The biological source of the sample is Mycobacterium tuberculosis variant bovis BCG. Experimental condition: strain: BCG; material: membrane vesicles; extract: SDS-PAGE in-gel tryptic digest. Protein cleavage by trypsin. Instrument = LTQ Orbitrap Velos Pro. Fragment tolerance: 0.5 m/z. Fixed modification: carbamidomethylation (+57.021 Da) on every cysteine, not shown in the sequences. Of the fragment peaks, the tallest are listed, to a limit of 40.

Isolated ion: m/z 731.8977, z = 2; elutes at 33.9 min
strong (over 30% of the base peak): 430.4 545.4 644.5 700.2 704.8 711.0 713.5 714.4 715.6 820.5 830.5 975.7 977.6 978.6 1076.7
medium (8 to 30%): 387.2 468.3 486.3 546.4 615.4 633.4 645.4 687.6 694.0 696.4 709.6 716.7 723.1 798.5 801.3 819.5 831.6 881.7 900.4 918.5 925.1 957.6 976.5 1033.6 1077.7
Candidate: GETVVFVSVDGVVR (90%)
Calculated monoisotopic mass: 1461.7827 Da | Backbone bonds with an ion: 6 of 13 | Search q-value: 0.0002 | From protein: Cation-transporting P-type ATPase B (ctpB, P9WPT9)
Annotated peaks:
430.4: y4
545.4: y5
644.5: y6
830.5: y8
977.6: y9
1076.7: y10
387.2: b4
486.3: b5
633.4: b6
819.5: b8
918.5: b9
1033.6: b10
468.3: b5-H2O
615.4: b6-H2O
714.4: b7-H2O or y7-NH3
723.1: prec-H2O++
546.4: y5 iso1
645.4: y6 iso1
831.6: y8 iso1
978.6: y9 iso1
1077.7: y10 iso1